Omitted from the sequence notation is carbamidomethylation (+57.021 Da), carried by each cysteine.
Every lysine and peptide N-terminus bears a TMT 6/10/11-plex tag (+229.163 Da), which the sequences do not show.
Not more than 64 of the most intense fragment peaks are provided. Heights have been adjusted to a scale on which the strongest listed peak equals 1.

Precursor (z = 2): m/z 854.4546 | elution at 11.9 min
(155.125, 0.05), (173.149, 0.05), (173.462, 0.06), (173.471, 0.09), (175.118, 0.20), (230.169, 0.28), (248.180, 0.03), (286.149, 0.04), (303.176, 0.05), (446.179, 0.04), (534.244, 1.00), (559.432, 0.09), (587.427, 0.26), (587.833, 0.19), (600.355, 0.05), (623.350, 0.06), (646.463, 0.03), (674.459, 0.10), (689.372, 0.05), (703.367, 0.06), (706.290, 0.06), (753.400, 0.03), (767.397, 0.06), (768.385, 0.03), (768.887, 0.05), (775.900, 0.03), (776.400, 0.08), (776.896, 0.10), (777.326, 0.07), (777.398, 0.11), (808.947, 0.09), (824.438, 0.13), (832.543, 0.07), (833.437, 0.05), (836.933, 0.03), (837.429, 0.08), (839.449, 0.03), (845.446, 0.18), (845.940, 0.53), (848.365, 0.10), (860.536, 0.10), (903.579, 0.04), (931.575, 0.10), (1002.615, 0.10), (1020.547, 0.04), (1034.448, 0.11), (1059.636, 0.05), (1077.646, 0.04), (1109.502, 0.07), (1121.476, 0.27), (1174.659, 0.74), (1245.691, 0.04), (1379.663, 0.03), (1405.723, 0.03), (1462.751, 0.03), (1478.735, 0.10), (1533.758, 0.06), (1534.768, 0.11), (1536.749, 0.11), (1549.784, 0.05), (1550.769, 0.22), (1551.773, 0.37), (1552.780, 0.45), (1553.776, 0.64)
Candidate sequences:
* KSWAAGDACQR | 0.99
Modifications: only the fixed ones | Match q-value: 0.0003 | From protein: 2-methylcitrate dehydratase-like protein (CTHT_0013170, G0S1D1) | Position in protein: 294-304 | Observed mass: 1706.895 Da | Stretches of unproven order: none
Fragment matches: y1 (175.12), y2 (303.18), y4 (534.24), y6 (706.29), y7 (777.33), y8 (848.37), y9 (1034.45), y10 (1121.48), b1 (587.43), b2 (674.46), b3 (860.54), b4 (931.58), b5 (1002.62), b6 (1059.64), b7 (1174.66), b7++ (587.83), b8 (1245.69), b8++ (623.35), b9 (1405.72), b9++ (703.37), b10++ (767.40), y2-NH3 (286.15), y3-NH3 (446.18), a1 (559.43), a2 (646.46), a3 (832.54), a4 (903.58), precursor-H2O++ (845.45), precursor-NH3++ (845.94), cleaved tag (230.17)

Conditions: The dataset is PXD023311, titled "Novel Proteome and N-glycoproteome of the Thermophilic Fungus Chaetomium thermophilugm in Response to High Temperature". The origin of the sample is Thermochaetoides thermophila. The sample: strain: CGMCC 3.17990; material: mycelium; medium: CCM medium; time: 3 days growth; temperature: 30, 50 and 55 °C mixed in one TMT set; fraction: 18. Enzymatic digestion was performed using trypsin. MS2 spectra: HCD, acquired on Q Exactive Plus.